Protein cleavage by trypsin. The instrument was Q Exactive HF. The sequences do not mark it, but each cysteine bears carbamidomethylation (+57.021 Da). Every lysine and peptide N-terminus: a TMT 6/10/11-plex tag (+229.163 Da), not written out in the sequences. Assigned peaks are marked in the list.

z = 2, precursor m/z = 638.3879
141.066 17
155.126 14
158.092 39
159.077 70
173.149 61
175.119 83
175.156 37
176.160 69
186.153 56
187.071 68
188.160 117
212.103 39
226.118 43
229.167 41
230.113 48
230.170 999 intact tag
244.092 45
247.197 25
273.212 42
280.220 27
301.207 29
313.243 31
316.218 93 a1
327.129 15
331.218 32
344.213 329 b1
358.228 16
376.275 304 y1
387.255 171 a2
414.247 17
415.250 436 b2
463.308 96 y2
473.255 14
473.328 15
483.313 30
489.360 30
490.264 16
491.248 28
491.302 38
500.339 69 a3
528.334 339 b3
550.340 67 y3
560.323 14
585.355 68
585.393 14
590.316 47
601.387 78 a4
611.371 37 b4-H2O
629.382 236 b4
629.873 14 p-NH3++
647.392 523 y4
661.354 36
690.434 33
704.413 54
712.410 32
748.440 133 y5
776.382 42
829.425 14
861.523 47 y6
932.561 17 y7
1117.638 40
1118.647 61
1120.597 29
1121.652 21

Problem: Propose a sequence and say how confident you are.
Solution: NALTPSSK
Certainty: 99%
Other contenders: none

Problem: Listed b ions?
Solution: b1, b2, b3 and b4.

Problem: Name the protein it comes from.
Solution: Early endosome antigen 1 (Eea1, Q8BL66), residues 1389 to 1396.